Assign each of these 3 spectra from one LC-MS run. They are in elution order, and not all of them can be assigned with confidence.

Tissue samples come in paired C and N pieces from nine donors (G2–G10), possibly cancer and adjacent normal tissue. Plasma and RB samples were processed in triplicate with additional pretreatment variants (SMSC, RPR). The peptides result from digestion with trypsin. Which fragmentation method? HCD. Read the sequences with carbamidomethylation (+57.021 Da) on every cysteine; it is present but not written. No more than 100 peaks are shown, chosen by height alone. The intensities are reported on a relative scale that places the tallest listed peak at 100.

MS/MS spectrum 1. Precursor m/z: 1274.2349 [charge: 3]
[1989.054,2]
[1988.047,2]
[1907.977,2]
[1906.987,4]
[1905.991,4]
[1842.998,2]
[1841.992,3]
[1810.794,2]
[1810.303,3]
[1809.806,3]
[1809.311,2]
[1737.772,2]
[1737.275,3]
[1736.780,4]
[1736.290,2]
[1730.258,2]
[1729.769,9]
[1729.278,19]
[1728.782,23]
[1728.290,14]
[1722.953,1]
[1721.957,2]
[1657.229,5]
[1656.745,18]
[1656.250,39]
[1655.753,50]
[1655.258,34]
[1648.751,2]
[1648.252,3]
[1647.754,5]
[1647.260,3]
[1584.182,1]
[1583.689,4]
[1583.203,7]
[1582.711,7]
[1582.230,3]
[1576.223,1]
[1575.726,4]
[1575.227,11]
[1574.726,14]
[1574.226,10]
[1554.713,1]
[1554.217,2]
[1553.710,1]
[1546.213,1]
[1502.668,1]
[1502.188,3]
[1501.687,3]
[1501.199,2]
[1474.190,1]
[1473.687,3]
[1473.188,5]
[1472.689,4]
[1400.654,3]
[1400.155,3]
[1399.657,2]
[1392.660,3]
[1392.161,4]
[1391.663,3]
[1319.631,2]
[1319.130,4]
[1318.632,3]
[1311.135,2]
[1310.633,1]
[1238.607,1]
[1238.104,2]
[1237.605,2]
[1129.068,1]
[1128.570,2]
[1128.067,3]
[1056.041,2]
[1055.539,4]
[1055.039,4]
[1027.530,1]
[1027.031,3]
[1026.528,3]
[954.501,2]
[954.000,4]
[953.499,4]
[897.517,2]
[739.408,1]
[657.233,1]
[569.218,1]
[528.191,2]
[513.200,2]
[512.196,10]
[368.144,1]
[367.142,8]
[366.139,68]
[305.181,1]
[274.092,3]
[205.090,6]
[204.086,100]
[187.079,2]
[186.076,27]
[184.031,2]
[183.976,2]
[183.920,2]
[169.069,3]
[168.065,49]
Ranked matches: no peptide assigned

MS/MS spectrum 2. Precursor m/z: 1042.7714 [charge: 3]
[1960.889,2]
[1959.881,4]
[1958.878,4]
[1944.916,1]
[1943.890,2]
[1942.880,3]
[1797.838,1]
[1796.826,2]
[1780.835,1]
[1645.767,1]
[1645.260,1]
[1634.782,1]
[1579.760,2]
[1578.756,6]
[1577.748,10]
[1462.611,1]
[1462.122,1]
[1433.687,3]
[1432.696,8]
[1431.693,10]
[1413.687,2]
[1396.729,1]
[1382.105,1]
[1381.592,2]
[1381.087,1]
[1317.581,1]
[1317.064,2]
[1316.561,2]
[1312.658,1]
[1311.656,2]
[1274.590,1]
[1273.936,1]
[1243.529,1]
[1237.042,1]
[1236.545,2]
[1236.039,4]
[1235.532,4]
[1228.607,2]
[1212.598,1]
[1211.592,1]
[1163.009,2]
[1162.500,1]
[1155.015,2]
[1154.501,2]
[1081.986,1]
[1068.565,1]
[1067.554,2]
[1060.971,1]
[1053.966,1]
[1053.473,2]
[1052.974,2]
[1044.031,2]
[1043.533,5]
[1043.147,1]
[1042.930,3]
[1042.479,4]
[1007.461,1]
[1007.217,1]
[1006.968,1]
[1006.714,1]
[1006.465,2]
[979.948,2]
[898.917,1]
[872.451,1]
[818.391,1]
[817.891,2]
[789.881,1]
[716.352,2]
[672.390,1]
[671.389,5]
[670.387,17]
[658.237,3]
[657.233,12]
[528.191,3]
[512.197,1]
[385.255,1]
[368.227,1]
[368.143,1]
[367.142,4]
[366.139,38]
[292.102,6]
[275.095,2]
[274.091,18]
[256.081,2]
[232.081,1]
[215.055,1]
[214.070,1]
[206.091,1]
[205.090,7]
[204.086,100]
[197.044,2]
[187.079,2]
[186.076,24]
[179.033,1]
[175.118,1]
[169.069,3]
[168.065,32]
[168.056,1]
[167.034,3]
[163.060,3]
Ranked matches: {"EN(HexNAc4Hex4Fuc1NeuAc1)ISDPTSPLR": "fairly high"}
Marked peaks: HexNAc-2H2O = 168.065, HexNAc-2H2O isotope = 169.069, y(1) = 175.118, HexNAc-H2O = 186.076, HexNAc-H2O isotope = 187.079, HexNAc = 204.086, HexNAc isotope = 205.090, HexNAc 2nd isotope = 206.091, NeuAc-H2O = 274.091, NeuAc-H2O isotope = 275.095, NeuAc = 292.102, HexHexNAc = 366.139, HexHexNAc isotope = 367.142, HexHexNAc 2nd isotope = 368.143, y(3)-NH3 = 368.227, Hex2HexNAc = 528.191, HexHexNAcNeuAc = 657.233, HexHexNAcNeuAc isotope = 658.237, y(6) = 670.387, y(6) isotope = 671.389, y(6) 2nd isotope = 672.390, Y1++ = 716.352, Y2++ = 817.891, Y2++ isotope = 818.391, y(8) = 872.451, Y4++ = 979.948, Y5++ = 1060.971, Y0 = 1228.607, Y1 = 1431.693, Y1 isotope = 1432.696, Y1 2nd isotope = 1433.687, Y1+Fuc = 1577.748, Y1+Fuc isotope = 1578.756, Y1+Fuc 2nd isotope = 1579.760, Y2 = 1634.782, Y2+Fuc = 1780.835, Y3 = 1796.826, Y3 isotope = 1797.838, Y4 = 1958.878, Y4 isotope = 1959.881, Y4 2nd isotope = 1960.889

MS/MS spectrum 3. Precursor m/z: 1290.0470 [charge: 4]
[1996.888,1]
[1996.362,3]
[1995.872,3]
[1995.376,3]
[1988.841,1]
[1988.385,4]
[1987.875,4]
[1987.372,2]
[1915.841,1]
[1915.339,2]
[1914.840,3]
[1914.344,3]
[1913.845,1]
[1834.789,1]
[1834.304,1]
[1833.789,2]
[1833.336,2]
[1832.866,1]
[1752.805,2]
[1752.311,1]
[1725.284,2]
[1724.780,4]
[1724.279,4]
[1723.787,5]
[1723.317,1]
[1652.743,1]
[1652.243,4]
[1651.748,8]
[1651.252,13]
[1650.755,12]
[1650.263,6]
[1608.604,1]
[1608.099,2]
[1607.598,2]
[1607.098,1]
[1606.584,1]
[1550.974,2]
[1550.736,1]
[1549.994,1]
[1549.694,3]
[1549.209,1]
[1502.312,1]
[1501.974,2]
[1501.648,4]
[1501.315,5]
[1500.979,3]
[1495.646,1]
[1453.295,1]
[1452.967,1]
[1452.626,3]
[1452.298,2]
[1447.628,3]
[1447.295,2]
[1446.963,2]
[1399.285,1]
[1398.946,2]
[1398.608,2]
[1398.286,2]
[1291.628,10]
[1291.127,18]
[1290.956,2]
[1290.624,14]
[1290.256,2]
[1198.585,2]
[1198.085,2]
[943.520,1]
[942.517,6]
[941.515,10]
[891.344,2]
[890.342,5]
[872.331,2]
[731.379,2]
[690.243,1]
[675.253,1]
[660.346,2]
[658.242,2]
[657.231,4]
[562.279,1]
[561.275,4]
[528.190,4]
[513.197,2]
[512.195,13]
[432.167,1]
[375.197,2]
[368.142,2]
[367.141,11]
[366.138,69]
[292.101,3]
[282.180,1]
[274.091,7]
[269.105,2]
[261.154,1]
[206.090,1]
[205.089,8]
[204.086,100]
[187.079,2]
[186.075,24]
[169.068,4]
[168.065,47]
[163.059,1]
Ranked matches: {"MHYDQSQPPYYN(HexNAc4Hex5Fuc1NeuAc1)VTAM(ox)NVPIAVWNGGK as its M+1 isotope": "fairly high"}
Marked peaks: HexNAc-2H2O = 168.065, HexNAc-2H2O isotope = 169.068, HexNAc-H2O = 186.075, HexNAc-H2O isotope = 187.079, HexNAc = 204.086, HexNAc isotope = 205.089, HexNAc 2nd isotope = 206.090, y(3) = 261.154, b(2) = 269.105, NeuAc-H2O = 274.091, internal PIA = 282.180, NeuAc = 292.101, HexHexNAc = 366.138, HexHexNAc isotope = 367.141, HexHexNAc 2nd isotope = 368.142, y(4) = 375.197, b(3) = 432.167, HexHexNAcFuc = 512.195, HexHexNAcFuc isotope = 513.197, Hex2HexNAc = 528.190, y(5) = 561.275, y(5) isotope = 562.279, HexHexNAcNeuAc = 657.231, y(6) = 660.346, b(5) = 675.253, y(7) = 731.379, b(7)-H2O = 872.331, b(7) = 890.342, b(7) isotope = 891.344, y(9) = 941.515, y(9) isotope = 942.517, y(9) 2nd isotope = 943.520, Y1++ = 1650.263, Y1++ isotope = 1650.755, Y1++ 2nd isotope = 1651.252, Y1++ 3rd isotope = 1651.748, Y4++ = 1913.845, Y4++ isotope = 1914.344, Y4++ 2nd isotope = 1914.840, Y4++ 3rd isotope = 1915.339